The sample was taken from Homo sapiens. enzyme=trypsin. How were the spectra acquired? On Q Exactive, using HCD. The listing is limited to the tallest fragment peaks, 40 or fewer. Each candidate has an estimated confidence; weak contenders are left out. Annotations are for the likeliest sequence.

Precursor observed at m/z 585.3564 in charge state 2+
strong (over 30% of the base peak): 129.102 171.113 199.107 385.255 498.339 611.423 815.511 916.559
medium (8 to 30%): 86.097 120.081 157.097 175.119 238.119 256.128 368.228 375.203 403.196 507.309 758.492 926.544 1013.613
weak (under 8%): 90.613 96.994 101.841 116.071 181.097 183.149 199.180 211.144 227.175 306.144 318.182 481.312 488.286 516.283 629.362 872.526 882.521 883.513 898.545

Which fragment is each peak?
[(86.097, "immonium L/I"), (120.081, "immonium F"), (129.102, "a_2"), (157.097, "b_2"), (171.113, "internal-PT-CO"), (175.119, "y_1"), (181.097, "internal-PT-H2O"), (183.149, "internal-LP-CO"), (199.107, "internal-PT"), (199.180, "internal-IL-CO"), (211.144, "internal-LP"), (227.175, "internal-IL"), (238.119, "internal-PTG-H2O"), (256.128, "internal-PTG"), (306.144, "internal-TGF"), (318.182, "internal-GFI"), (368.228, "y_3-NH3"), (385.255, "y_3"), (403.196, "internal-PTGF"), (481.312, "y_4-NH3"), (498.339, "y_4"), (507.309, "y_9^2"), (516.283, "internal-PTGFI"), (611.423, "y_5"), (629.362, "internal-PTGFIL"), (758.492, "y_6"), (815.511, "y_7"), (898.545, "y_8-H2O"), (916.559, "y_8"), (1013.613, "y_9")]

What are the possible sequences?
* GVPTGFILPIR | 99%